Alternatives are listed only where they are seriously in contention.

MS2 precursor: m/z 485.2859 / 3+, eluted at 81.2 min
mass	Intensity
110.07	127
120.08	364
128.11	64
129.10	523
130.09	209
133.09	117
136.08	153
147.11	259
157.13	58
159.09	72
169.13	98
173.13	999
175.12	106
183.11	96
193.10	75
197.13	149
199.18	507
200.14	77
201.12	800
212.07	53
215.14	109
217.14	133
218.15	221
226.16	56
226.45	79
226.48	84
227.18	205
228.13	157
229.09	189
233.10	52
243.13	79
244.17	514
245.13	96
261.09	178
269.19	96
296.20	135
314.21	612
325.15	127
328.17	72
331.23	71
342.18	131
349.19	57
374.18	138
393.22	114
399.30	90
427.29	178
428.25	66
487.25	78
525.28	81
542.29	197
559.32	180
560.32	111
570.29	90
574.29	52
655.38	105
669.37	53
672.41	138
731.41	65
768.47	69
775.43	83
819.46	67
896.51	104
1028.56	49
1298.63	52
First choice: TVLIME[Dehydrated]LINNIAK, very likely, 90%
Formula: C66H116N16O18S | Calculated monoisotopic mass: 1452.8374 Da | Share of listed intensity explained: 62% | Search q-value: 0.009 | Residues the ladder does not order: T1-V2, M5-E6
Peak identities: y1 at 147.11, y2 at 218.15, y3 at 331.23, y5 at 559.32, y6 at 672.41, b2 at 201.12, b3 at 314.21, b4 at 427.29, b6 at 669.37, y1-H2O at 129.10, y1-NH3 at 130.09, y2-H2O at 200.14, y4-NH3 at 428.25, y5-NH3 at 542.29, y6-NH3 at 655.38, y7-NH3 at 768.47, b2-H2O at 183.11, b3-H2O at 296.20, a2 at 173.13, a4 at 399.30, LI-CO internal at 199.18, IM-CO internal at 217.14, LI internal at 227.18, IN internal at 228.13, NN internal at 229.09, IM internal at 245.13, INN internal at 342.18

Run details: Digestion protease: trypsin. How were the ions fragmented? By HCD.